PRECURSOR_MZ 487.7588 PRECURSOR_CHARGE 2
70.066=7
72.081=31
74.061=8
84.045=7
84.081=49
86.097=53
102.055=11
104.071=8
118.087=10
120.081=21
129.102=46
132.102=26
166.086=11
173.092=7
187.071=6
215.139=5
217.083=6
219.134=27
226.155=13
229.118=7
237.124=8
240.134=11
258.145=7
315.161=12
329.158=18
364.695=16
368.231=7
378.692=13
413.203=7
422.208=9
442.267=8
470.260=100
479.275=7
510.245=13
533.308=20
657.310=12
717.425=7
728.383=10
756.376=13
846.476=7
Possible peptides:
#1 SERHFVSL | firm
Mods: none
Chemical formula: C43H67N13O13
Mass error: +5.0 ppm
Explained intensity: 42%
Bond coverage: 5 of 7
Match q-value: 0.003
Protein match: Lymphocyte antigen 75 (LY75, O60449)
Location: 1081-1088
Order not fixed by the main ion series: S1-E2, R3-H4
Annotated peaks:
132.102,y1
219.134,y2
217.083,b2
510.245,b4
657.310,b5
329.158,b5(2+)
756.376,b6
378.692,b6(2+)
422.208,b7(2+)
413.203,b7-H2O(2+)
728.383,a6
72.081,Imm-V
84.045,Imm-E-H2O
86.097,Imm-L/I
102.055,Imm-E
120.081,Imm-F

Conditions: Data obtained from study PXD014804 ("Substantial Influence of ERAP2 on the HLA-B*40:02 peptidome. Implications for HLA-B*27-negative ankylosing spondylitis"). Organism(s): Homo sapiens. Conditions of this sample: strain: HMy2.C1R transfected with HLA-B*40:02; material: B lymphoblastoid cells; extract: HLA class I-bound peptides (W6/32 immunoaffinity, acid elution). A protease was not used on the sample before the peptides were measured. Fragment spectra were generated by HCD and measured on Q Exactive.